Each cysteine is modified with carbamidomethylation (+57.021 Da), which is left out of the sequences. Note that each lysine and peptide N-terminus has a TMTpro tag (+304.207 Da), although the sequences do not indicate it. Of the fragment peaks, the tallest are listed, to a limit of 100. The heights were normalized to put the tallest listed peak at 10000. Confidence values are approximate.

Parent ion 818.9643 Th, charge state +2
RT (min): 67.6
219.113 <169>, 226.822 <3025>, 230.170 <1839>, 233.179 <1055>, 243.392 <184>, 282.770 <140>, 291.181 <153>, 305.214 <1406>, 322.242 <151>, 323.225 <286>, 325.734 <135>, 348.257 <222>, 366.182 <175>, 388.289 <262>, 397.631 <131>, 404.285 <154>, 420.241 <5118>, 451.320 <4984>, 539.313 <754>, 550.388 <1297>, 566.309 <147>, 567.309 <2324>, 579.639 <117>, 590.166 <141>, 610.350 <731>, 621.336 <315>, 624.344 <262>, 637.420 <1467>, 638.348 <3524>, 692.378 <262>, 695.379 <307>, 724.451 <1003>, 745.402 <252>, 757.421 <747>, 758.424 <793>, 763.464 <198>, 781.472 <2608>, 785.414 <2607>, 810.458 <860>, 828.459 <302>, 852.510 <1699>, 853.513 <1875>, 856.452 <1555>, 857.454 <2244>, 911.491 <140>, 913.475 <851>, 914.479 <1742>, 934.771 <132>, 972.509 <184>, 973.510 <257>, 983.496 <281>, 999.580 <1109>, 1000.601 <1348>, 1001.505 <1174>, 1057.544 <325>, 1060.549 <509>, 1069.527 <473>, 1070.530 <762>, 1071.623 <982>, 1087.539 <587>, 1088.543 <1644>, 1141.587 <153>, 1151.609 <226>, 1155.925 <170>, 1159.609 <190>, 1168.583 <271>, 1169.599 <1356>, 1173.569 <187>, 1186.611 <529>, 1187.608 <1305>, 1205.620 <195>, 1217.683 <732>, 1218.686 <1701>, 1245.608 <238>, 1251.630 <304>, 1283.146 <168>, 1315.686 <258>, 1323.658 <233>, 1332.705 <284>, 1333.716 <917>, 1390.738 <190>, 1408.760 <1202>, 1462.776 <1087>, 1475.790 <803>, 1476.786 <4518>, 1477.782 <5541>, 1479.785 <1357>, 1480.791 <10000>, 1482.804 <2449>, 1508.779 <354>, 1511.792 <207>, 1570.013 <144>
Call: DFAFAGSSVK [99%]
Calculated monoisotopic mass: 1635.9118 Da | Precursor mass error: +1.4 ppm | Cleavages seen: 9 of 9 | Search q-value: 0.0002 | Precursor neutral mass: 1635.914 Da | Stretches of unproven order: none
Fragment annotation: 305.214: whole tag, 366.182: FAF internal, 420.241: b1, 451.320: y1, 539.313: a2, 550.388: y2, 567.309: b2, 610.350: a3, 637.420: y3, 638.348: b3, 724.451: y4, 757.421: a4, 763.464: y5-H2O, 781.472: y5, 785.414: b4, 828.459: a5, 852.510: y6, 856.452: b5, 913.475: b6, 999.580: y7, 1069.527: b8-H2O, 1087.539: b8, 1186.611: b9, 1217.683: y9

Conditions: Enzyme: trypsin. MS used: Orbitrap Fusion Lumos.